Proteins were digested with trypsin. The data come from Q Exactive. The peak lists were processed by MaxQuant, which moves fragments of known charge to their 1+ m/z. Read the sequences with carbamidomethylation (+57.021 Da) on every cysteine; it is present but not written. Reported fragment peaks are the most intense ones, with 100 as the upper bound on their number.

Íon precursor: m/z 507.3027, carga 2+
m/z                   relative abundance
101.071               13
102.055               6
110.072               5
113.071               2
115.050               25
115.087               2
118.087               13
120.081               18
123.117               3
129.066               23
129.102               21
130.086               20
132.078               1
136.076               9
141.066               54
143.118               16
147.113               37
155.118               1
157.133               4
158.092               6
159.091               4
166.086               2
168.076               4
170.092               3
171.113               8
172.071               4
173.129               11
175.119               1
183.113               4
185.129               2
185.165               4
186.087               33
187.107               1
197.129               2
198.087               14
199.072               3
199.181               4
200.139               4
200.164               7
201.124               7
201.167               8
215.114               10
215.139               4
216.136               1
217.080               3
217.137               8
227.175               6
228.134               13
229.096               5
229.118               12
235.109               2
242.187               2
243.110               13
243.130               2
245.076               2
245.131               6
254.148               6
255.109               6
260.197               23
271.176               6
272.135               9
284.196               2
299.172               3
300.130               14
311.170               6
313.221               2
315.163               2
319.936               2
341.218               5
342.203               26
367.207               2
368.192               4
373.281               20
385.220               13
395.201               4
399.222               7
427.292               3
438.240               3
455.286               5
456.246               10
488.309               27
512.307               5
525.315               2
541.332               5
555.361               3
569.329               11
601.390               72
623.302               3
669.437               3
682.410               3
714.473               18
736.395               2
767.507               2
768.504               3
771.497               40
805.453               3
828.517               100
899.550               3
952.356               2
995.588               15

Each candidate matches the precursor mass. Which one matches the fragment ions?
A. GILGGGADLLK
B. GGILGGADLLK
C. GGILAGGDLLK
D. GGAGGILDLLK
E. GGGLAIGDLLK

It's D: GGAGGILDLLK.

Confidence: confident
Marked peaks: 101.071: internal GA-CO, 115.050: b(2), 129.066: internal GA, 129.102: y(1)-H2O, 130.086: y(1)-NH3, 143.118: internal GI-CO, 147.113: y(1), 158.092: a(3), 168.076: b(3)-H2O, 171.113: internal GI, 186.087: b(3), 199.181: internal IL-CO, 201.124: internal LD-CO, 215.114: a(4), 227.175: internal IL, 228.134: internal GGI, 229.118: internal LD, 242.187: y(2)-H2O, 243.110: b(4), 260.197: y(2), 272.135: a(5), 284.196: internal GIL, 299.172: internal AGGI, 300.130: b(5), 341.218: internal GGIL, 342.203: internal ILD, 373.281: y(3), 395.201: b(6)-H2O, 399.222: internal GILD, 455.286: internal ILDL, 488.309: y(4), 601.390: y(5), 714.473: y(6), 736.395: b(9)-H2O, 771.497: y(7), 828.517: y(8), 899.550: y(9)